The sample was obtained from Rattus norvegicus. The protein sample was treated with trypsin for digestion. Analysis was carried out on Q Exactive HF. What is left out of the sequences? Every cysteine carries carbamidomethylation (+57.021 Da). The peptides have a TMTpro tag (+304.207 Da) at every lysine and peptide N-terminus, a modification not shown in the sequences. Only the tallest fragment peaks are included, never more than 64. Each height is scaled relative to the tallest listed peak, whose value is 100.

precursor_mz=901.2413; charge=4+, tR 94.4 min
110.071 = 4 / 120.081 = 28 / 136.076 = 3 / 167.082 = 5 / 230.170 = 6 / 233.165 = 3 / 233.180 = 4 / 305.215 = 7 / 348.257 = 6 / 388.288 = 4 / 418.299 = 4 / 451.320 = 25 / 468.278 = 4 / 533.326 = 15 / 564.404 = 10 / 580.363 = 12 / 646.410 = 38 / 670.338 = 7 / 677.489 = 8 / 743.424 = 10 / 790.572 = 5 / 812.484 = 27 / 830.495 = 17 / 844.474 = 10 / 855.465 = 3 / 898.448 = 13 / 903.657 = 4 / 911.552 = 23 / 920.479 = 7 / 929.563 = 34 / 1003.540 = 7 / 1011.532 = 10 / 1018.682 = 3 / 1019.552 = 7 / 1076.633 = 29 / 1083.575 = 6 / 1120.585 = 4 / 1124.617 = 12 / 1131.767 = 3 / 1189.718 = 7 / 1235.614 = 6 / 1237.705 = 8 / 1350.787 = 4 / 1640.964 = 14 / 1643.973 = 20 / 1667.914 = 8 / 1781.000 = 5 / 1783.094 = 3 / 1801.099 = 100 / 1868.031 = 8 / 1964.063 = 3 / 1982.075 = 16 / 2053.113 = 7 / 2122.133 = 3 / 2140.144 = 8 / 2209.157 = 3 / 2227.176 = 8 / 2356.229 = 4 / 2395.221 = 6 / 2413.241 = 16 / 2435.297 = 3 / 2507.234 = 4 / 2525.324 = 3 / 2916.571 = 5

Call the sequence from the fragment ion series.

In neutral form, the 4+ precursor at m/z 901.2413 has a mass of 3600.936 Da.

The y ions, taken from the C-terminus, build up from water plus a proton (19.018):
y1 451.320: +432.302 = K(+304.21)
y2 580.363: +129.043 = E
y3 743.424: +163.061 = Y
y4 844.474: +101.050 = T
y6 1120.585: +276.111 = possibly E + F (order not shown)
y7 1235.614: +115.029 = D
y8 1667.914: +432.300 = K(+304.21)
y9 1781.000: +113.086 = L/I
y10 1868.031: +87.031 = S
y11 1982.075: +114.044 = N
y12 2053.113: +71.038 = A
y13 2140.144: +87.031 = S
y14 2227.176: +87.032 = S
y15 2356.229: +129.053 = E
y16 2413.241: +57.012 = G
End of the y ladder to MH+: 1188.70 = a gap, left open

b fragments, read from the N-terminus, starting with one proton (1.007):
b1 418.299: +417.292 = L/I with the terminal +304.21
b2 533.326: +115.027 = D
b3 646.410: +113.084 = L/I
b5 830.495: +184.085 = possibly P + S (order not shown)
b6 929.563: +99.068 = V
b7 1076.633: +147.070 = F
b8 1189.718: +113.085 = L/I

What the steps support is LDL{184.085}VFLGESSANSLKD{276.111}TYEK; they leave the rest open. L is written for L/I.

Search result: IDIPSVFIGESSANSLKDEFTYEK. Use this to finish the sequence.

184.085 = PS (calculated 184.085)
276.111 = EF (calculated 276.111)
Calculated mass 3600.938 Da; observed 3600.936 Da.

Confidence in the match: almost certain
Explained peaks: [(120.081, "immonium F"), (136.076, "immonium Y"), (305.215, "intact tag"), (418.299, "b(1)"), (451.320, "y(1)"), (533.326, "b(2)"), (580.363, "y(2)"), (646.410, "b(3)"), (743.424, "y(3)"), (812.484, "b(5)-H2O"), (830.495, "b(5)"), (844.474, "y(4)"), (911.552, "b(6)-H2O"), (929.563, "b(6)"), (1076.633, "b(7)"), (1120.585, "y(6)"), (1189.718, "b(8)"), (1235.614, "y(7)"), (1667.914, "y(8)"), (1781.000, "y(9)"), (1868.031, "y(10)"), (1964.063, "y(11)-H2O"), (1982.075, "y(11)"), (2053.113, "y(12)"), (2122.133, "y(13)-H2O"), (2140.144, "y(13)"), (2209.157, "y(14)-H2O"), (2227.176, "y(14)"), (2356.229, "y(15)"), (2395.221, "y(16)-H2O"), (2413.241, "y(16)")]